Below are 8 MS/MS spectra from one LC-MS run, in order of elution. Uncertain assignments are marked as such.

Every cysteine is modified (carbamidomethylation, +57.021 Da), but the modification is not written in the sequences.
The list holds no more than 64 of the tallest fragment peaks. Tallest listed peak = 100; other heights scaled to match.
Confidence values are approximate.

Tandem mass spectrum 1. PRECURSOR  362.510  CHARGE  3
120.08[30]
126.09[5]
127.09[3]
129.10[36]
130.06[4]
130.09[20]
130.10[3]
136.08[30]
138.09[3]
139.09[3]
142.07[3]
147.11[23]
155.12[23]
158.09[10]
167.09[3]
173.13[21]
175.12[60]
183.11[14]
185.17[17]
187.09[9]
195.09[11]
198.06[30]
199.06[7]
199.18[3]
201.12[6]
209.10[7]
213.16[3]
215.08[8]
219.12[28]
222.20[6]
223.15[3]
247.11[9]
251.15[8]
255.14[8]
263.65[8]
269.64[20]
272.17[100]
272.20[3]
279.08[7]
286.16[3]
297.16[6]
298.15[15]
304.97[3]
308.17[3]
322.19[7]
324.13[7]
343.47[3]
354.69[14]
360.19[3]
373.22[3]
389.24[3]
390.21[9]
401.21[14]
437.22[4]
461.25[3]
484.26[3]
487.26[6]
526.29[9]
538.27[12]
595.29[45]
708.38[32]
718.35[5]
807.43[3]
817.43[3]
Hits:
#1 M[Oxidation]MVLGHEPR, probability 0.60
#2 MM[Oxidation]VLGHEPR, probability 0.40
The fragments leave the site open.
Ions assigned for the leading candidate: y1 at 175.12, y2 at 272.17, y3 at 401.21, y4 at 538.27, y4^2 at 269.64, y5 at 595.29, y5^2 at 298.15, y6 at 708.38, y6^2 at 354.69, b2 at 279.08, y1-NH3 at 158.09, y2-NH3 at 255.14, b2-CH4SO at 215.08, b5-CH4SO at 484.26, GH-CO internal at 167.09, VL-CO internal at 185.17, GH internal at 195.09, VL internal at 213.16, LGH internal at 308.17, GHE internal at 324.13

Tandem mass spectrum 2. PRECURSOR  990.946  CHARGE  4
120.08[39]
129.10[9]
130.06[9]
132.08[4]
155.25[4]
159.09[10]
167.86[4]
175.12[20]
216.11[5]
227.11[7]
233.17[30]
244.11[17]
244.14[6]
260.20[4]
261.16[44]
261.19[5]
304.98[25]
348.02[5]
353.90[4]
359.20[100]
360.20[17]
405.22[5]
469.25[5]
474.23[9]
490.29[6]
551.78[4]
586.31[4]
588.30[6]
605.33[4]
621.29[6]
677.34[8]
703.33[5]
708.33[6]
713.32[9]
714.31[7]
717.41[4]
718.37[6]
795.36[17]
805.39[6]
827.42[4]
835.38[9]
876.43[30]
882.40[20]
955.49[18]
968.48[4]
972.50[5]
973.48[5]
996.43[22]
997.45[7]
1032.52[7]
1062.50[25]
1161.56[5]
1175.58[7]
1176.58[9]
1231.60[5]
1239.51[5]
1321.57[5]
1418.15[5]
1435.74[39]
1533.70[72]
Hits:
#1 SRPASLGGTQFAGSGLEDRPSSGSWGSSDQNSSSFDPSR picked at isotope +2, probability 0.90
Theoretical neutral mass: 3957.7750 Da
Bonds covered: 14 of 38
Ions assigned: y1 at 175.12, y3 at 359.20, y4 at 474.23, y5 at 621.29, y6 at 708.33, y7 at 795.36, y8 at 882.40, y9 at 996.43, y11 at 1239.51, y25^2 at 1321.57, b2 at 244.14, b10 at 955.49, b11^2 at 551.78, b29^2 at 1418.15, b2-NH3 at 227.11, b9-H2O^2 at 405.22, b10-H2O^2 at 469.25, immonium F at 120.08, immonium W at 159.09

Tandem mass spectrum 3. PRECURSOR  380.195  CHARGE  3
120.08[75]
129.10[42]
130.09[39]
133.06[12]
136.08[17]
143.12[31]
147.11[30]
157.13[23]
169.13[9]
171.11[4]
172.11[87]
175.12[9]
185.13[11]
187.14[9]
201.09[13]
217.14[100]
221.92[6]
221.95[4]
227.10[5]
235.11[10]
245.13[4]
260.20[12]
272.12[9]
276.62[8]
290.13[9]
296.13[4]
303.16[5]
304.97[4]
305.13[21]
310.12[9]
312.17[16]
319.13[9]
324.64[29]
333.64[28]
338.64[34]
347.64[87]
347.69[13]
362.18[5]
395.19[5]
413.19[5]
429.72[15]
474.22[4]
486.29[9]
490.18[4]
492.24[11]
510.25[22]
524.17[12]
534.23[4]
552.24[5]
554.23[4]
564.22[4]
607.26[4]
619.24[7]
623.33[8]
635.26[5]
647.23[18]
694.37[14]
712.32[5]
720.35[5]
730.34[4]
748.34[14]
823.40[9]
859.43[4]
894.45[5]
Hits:
#1 MIAEAIPELK plus an aluminium ion in place of three protons (+23.958 Da), site not determined, probability 0.90
Ions assigned: y1 at 147.11, y2 at 260.20, y3 at 413.19, y4 at 510.25, y5 at 623.33, y5^2 at 312.17, y6 at 694.37, y6^2 at 347.69, y7 at 823.40, y8 at 894.45, b2 at 245.13, y1-H2O at 129.10, y1-NH3 at 130.09, y3-H2O at 395.19, y4-H2O at 492.24, y5-H2O^2 at 303.16, a2 at 217.14, AEA internal at 272.12

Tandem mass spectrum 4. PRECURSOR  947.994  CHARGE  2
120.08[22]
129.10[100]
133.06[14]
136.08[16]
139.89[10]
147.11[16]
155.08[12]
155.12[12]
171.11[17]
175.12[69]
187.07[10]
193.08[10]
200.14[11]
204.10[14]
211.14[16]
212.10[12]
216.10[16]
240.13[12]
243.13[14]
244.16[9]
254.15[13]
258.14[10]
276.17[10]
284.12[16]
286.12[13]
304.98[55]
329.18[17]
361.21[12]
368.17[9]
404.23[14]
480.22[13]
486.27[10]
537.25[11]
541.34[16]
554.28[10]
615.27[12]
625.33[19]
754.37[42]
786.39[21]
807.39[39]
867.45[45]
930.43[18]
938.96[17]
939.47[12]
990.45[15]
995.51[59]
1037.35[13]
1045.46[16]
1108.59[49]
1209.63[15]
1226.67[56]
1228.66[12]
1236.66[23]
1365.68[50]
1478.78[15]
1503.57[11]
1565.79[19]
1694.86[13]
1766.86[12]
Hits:
#1 KAESLEQLQLEYTSVR picked at isotope +1, probability 0.99
Theoretical neutral mass: 1892.9844 Da
Bonds covered: 12 of 15
Ions assigned: y1 at 175.12, y3 at 361.21, y5 at 625.33, y6 at 754.37, y7 at 867.45, y8 at 995.51, y9 at 1108.59, y10 at 1236.66, y11 at 1365.68, y12 at 1478.78, y13 at 1565.79, y14 at 1694.86, b2 at 200.14, b3 at 329.18, b7 at 786.39, prec-NH3^2 at 938.96, immonium Y at 136.08

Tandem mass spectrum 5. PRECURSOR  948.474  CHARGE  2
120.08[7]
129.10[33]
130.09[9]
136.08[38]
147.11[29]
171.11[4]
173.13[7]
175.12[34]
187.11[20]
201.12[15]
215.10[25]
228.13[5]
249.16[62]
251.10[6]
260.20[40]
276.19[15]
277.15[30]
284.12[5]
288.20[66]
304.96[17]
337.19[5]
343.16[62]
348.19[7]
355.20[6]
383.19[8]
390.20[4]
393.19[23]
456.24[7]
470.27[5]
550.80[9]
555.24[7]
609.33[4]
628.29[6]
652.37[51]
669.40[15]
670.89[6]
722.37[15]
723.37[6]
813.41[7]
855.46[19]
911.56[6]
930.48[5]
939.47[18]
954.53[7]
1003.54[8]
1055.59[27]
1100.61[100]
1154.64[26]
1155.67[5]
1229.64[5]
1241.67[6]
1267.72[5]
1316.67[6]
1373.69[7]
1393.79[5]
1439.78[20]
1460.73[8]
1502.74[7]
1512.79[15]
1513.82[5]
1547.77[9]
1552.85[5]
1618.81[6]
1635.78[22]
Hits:
#1 YIASSGSEPPALGYVDIR picked at isotope +1, probability 0.99
Theoretical neutral mass: 1893.9472 Da
Bonds covered: 11 of 17
Ions assigned: y1 at 175.12, y2 at 288.20, y6 at 722.37, y9 at 1003.54, y10 at 1100.61, y10^2 at 550.80, y11 at 1229.64, y12 at 1316.67, y13 at 1373.69, y14 at 1460.73, y15 at 1547.77, y16 at 1618.81, b2 at 277.15, b3 at 348.19, a2 at 249.16, prec-NH3^2 at 939.47, immonium Y at 136.08

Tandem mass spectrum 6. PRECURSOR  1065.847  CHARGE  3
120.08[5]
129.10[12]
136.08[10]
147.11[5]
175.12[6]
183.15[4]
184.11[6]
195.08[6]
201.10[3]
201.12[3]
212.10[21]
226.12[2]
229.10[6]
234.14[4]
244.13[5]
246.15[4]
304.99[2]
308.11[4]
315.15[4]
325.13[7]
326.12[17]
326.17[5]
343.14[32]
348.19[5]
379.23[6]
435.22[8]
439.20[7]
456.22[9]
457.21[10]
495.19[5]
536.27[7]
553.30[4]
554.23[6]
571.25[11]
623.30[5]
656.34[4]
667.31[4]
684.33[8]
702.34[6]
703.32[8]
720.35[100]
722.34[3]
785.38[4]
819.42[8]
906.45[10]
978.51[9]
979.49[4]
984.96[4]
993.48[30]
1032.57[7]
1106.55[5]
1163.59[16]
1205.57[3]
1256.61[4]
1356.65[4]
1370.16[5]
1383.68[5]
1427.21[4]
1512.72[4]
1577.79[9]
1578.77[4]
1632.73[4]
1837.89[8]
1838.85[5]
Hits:
#1 NPMLDLTSLEDKPLDEGYGISSVPSTSNSK picked at isotope +1, probability 0.90
Theoretical neutral mass: 3193.5337 Da
Bonds covered: 19 of 29
Ions assigned: y1 at 147.11, y2 at 234.14, y3 at 348.19, y4 at 435.22, y6 at 623.30, y7 at 720.35, y8 at 819.42, y9 at 906.45, y10 at 993.48, y12 at 1163.59, y14 at 1383.68, y15 at 1512.72, y18 at 1837.89, y23^2 at 1205.57, y26^2 at 1370.16, b2 at 212.10, b3 at 343.14, b4 at 456.22, b5 at 571.25, b6 at 684.33, b7 at 785.38, y1-H2O at 129.10, y7-H2O at 702.34, y7-NH3 at 703.32, b2-NH3 at 195.08, b3-H2O at 325.13, b3-NH3 at 326.12, b4-NH3 at 439.20, b5-NH3 at 554.23, b6-NH3 at 667.31, a2 at 184.11, a3 at 315.15, a6 at 656.34, PM-CO internal at 201.10, SL internal at 201.12, PM internal at 229.10, DK internal at 244.13, PLD internal at 326.17, PMLD internal at 457.21, immonium Y at 136.08

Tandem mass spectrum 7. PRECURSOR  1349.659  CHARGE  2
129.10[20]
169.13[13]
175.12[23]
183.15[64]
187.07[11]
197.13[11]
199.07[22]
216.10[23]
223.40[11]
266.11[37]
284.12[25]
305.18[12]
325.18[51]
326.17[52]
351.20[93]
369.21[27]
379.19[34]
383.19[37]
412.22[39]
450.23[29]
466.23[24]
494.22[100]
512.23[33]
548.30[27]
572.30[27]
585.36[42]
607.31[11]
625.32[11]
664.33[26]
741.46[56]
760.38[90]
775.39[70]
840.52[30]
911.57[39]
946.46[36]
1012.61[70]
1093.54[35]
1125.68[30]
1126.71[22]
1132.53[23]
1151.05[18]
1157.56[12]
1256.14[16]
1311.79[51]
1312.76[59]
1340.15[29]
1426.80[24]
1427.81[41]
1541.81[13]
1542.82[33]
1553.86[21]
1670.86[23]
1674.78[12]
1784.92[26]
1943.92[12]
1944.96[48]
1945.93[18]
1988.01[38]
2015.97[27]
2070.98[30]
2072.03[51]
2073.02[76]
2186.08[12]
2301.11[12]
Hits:
#1 EGPIDLGACNQ[Deamidated]DDWITAVRPVIEK picked at isotope +1, probability 0.75
#2 EGPIDLGACN[Deamidated]QDDWITAVRPVIEK picked at isotope +1, probability 0.15
Ions assigned for the leading candidate: y5 at 585.36, y6 at 741.46, y7 at 840.52, y8 at 911.57, y9 at 1012.61, y10 at 1125.68, y11 at 1311.79, y12 at 1426.80, y13 at 1541.81, y14 at 1670.86, y15 at 1784.92, y16 at 1944.96, y17 at 2015.97, y18 at 2073.02, y19 at 2186.08, y19^2 at 1093.54, y20 at 2301.11, y20^2 at 1151.05, y22^2 at 1256.14, b2 at 187.07, b3 at 284.12, b5 at 512.23, b6 at 625.32, y1-H2O at 129.10, b3-H2O at 266.11, b4-H2O at 379.19, b5-H2O at 494.22, b6-H2O at 607.31, b7-H2O at 664.33, prec-H2O^2 at 1340.15, PV-CO internal at 169.13, PV internal at 197.13, PID internal at 326.17, GPID internal at 383.19, y13 isotope at 1542.82

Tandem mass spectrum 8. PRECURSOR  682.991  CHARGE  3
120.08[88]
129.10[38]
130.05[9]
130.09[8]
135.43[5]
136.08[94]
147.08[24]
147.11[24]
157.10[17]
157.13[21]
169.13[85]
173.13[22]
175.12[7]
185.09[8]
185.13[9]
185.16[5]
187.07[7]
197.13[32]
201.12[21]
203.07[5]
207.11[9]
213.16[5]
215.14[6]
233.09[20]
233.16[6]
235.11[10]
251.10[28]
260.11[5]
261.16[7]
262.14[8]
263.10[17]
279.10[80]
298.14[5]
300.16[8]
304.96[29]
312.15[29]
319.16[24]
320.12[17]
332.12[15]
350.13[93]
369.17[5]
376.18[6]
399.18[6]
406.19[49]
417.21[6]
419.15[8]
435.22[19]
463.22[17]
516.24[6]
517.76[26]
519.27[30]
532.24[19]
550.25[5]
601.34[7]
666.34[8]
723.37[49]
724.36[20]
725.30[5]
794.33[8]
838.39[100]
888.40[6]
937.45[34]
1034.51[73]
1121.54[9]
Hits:
#1 YDAIFDSLSPVDGFLSGDK picked at isotope +1, probability 0.99
Theoretical neutral mass: 2044.9630 Da
Bonds covered: 14 of 18
Ions assigned: y1 at 147.11, y2 at 262.14, y3 at 319.16, y4 at 406.19, y5 at 519.27, y6 at 666.34, y7 at 723.37, y8 at 838.39, y9 at 937.45, y10 at 1034.51, y10^2 at 517.76, y11 at 1121.54, b2 at 279.10, b3 at 350.13, b4 at 463.22, y1-H2O at 129.10, y1-NH3 at 130.09, b3-H2O at 332.12, b7-H2O at 794.33, a2 at 251.10, a4 at 435.22, SP-CO internal at 157.10, AI-CO internal at 157.13, PV-CO internal at 169.13, SL-CO internal at 173.13, SP internal at 185.09, AI internal at 185.13, DA internal at 187.07, PV internal at 197.13, SL internal at 201.12, DS internal at 203.07, IF-CO internal at 233.16, FD-CO internal at 235.11, IF internal at 261.16, FD internal at 263.10, DAI internal at 300.16, PVD internal at 312.15, DGF internal at 320.12, PVDG internal at 369.17, IFD internal at 376.18, SPVD internal at 399.18, PVDGF internal at 516.24, immonium F at 120.08, immonium Y at 136.08

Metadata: This one is from Mus musculus. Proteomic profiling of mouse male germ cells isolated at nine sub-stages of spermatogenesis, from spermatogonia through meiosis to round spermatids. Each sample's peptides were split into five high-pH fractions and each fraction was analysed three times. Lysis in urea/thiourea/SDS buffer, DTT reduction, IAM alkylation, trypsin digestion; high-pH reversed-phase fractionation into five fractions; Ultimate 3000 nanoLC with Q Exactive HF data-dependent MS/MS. Recorded for this sample: material: male germ cells; fraction: fraction 2. Proteins were proteolysed with trypsin. These are HCD spectra acquired on Q Exactive HF.